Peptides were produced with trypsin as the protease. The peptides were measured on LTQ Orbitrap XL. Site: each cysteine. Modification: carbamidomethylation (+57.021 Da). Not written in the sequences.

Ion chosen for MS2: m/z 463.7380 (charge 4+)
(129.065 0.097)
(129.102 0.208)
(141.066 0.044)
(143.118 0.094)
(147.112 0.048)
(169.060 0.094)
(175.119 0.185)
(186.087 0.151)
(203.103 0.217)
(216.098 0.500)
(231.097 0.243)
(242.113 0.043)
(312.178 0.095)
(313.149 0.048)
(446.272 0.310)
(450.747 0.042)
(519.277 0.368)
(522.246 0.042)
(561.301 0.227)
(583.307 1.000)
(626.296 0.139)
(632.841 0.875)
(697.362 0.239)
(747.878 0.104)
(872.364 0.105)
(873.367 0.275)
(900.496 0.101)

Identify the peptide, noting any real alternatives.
{"TNAATEVGAHGGPKDGTLR": "99%"}

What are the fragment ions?
175.119 is y1, 446.272 is y4, 561.301 is y5, 900.496 is y9, 450.747 is y9++, 519.277 is y10++, 583.307 is y12++, 632.841 is y13++, 697.362 is y14++, 747.878 is y15++, 216.098 is b2, 522.246 is b17+++, 129.065 is internal-GA, 186.087 is internal-NA, 203.103 is internal-TE-CO, 231.097 is internal-TE

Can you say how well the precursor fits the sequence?
Compared with the calculated m/z (463.7381), the error amounts to -0.3 ppm.

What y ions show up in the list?
y1, y4, y5, y9, y10, y12, y13, y14 and y15.